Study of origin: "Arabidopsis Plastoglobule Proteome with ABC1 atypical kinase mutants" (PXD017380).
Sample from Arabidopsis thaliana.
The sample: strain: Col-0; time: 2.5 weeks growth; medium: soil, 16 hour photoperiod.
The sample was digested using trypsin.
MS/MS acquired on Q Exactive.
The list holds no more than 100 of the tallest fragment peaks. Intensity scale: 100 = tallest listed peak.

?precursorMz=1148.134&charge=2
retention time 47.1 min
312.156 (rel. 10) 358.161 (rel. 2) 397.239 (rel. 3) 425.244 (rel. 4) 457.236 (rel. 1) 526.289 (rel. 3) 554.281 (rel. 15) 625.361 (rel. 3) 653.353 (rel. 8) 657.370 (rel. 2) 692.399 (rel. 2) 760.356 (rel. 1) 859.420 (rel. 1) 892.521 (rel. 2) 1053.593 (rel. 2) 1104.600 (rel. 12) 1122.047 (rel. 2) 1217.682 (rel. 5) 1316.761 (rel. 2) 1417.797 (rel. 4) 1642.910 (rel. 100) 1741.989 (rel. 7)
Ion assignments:
692.399	y6
892.521	y8
1104.600	y10
1217.682	y11
1316.761	y12
1417.797	y13
1642.910	y15
1741.989	y16
312.156	b3
425.244	b4
554.281	b5
653.353	b6
526.289	a5
625.361	a6
358.161	internal DIE
Possible identities:
#1 PVDIEVPQTVLPDTVFEAVVK: 99%
Mods: none; Molecular formula: C106H171N23O33; Theoretical neutral mass: 2294.2410 Da; Explained intensity: 94%; Backbone bonds with an ion: 10 of 20; Organism: Arabidopsis thaliana; Stretches of unproven order: P1-D3, P7-Q8, P12-D13, T14-V15, F16-K21